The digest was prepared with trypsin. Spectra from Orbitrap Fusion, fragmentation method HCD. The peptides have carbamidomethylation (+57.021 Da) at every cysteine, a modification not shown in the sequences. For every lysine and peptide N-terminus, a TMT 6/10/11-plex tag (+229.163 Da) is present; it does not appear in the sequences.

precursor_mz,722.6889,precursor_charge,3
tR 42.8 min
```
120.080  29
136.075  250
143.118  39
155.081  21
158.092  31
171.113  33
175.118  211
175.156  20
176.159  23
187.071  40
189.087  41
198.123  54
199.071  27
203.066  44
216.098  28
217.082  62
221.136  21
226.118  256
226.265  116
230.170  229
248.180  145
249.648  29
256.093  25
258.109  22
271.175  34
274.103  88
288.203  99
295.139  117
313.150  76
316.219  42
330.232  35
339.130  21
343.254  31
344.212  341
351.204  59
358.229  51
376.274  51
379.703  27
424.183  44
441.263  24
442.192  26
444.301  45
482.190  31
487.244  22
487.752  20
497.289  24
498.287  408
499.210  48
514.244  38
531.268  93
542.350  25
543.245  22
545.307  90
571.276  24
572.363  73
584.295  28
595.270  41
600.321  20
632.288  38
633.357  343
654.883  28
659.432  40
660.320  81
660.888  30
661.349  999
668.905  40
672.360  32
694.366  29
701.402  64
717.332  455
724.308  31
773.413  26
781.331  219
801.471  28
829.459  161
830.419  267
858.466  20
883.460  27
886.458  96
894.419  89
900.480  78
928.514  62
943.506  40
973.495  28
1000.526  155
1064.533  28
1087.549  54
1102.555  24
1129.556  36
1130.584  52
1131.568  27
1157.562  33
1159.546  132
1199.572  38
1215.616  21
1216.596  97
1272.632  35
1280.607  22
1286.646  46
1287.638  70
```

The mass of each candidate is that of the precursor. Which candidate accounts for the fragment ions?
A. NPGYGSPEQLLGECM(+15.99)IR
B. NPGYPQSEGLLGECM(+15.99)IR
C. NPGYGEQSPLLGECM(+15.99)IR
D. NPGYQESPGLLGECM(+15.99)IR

Pick B, NPGYPQSEGLLGECM(+15.99)IR.

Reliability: very strong
Ions assigned: 175.12 is y1, 288.20 is y2, 595.27 is y4, 724.31 is y5, 781.33 is y6, 894.42 is y7, 1064.53 is y9, 1280.61 is y11, 344.21 is b1, 441.26 is b2, 498.29 is b3, 661.35 is b4, 886.46 is b6, 973.50 is b7, 1159.55 is b9, 1272.63 is b10, 158.09 is y1-NH3, 271.18 is y2-NH3, 531.27 is y4-CH4SO, 717.33 is y6-CH4SO, 830.42 is y7-CH4SO, 943.51 is y8-CH4SO, 1000.53 is y9-CH4SO, 1216.60 is y11-CH4SO, 632.29 is y11-NH3 2+, 316.22 is a1, 633.36 is a4, 858.47 is a6, 1131.57 is a9, 256.09 is int SEG-H2O, 274.10 is int SEG, 295.14 is int PQS-H2O, 313.15 is int PQS, 442.19 is int PQSE, 499.21 is int PQSEG, 136.08 is Y immonium, 230.17 is tag ion